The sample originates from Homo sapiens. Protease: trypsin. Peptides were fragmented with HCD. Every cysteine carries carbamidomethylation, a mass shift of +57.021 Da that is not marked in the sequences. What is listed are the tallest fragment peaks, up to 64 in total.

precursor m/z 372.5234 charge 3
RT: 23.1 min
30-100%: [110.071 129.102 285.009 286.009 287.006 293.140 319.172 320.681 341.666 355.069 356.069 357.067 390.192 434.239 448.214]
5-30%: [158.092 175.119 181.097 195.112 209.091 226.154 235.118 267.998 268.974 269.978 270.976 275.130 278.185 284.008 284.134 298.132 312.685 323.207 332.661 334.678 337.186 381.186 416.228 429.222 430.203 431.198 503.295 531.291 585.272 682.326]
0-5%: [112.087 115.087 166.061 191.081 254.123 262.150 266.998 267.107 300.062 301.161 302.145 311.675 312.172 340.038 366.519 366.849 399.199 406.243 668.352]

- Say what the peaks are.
  175.119 y1+ +R, 262.150 y2+ +S, 319.172 y3+ +G, 448.214 y4+ +E, 585.272 y5+ +H, 293.140 y5++, 682.326 y6+ +P, 341.666 y6++, 390.192 y7++ +P, 209.091 b2+ +[Gln->pyro-Glu]-QP, 337.186 b3+ +K, 434.239 b4+ +P, 531.291 b5+ +P, 668.352 b6+ +H, 334.678 b6++, 399.199 b7++ +E, 158.092 y1-NH3+, 301.161 y3-H2O+, 302.145 y3-NH3+, 430.203 y4-H2O+, 284.134 y5-H2O++, 332.661 y6-H2O++, 381.186 y7-H2O++, 191.081 b2-H2O+, 416.228 b4-H2O+, 181.097 a2+, 406.243 a4+, 503.295 a5+, 366.519 precursor-H2O+++, 366.849 precursor-NH3+++, 195.112 int(PP), 226.154 int(PK), 235.118 int(PH), 267.107 int(HE), 323.207 int(PKP), 110.071 immonium H, 112.087 immonium R-NH3

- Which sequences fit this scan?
  [Gln->pyro-Glu]-QPKPPHEGSR
Probability correct: 0.99